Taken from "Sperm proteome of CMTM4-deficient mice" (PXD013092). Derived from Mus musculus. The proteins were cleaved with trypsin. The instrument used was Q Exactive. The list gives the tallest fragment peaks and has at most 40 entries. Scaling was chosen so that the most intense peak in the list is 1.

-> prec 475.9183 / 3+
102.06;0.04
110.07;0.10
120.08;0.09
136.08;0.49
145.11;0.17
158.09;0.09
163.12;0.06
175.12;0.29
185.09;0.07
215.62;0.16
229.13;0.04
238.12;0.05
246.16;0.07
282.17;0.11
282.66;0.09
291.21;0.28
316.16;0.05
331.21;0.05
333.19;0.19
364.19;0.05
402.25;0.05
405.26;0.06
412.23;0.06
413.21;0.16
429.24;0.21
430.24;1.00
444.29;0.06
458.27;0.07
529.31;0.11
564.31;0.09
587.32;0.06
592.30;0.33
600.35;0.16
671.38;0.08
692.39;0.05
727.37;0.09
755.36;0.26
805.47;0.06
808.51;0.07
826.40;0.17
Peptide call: (itraq4)-HFYYAAVPSAR (0.99)
Mods: an iTRAQ 4-plex tag on the N-terminus | Intensity explained: 81% | Backbone bonds with an ion: 10 of 10 | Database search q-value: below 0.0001 | Order not shown by the fragments: none
Peaks accounted for:
| m/z | ion |
|---|---|
| 110.07 | imm(H) |
| 120.08 | imm(F) |
| 136.08 | imm(Y) |
| 145.11 | cleaved tag |
| 158.09 | y1-NH3 |
| 175.12 | y1 |
| 185.09 | PS internal |
| 215.62 | y4 2+ |
| 229.13 | y2-NH3 |
| 246.16 | y2 |
| 282.17 | b1 |
| 316.16 | y3-NH3 |
| 333.19 | y3 |
| 412.23 | y4-H2O |
| 413.21 | y4-NH3 |
| 429.24 | b2 |
| 430.24 | y4 |
| 529.31 | y5 |
| 564.31 | a3 |
| 592.30 | b3 |
| 600.35 | y6 |
| 671.38 | y7 |
| 727.37 | a4 |
| 755.36 | b4 |
| 826.40 | b5 |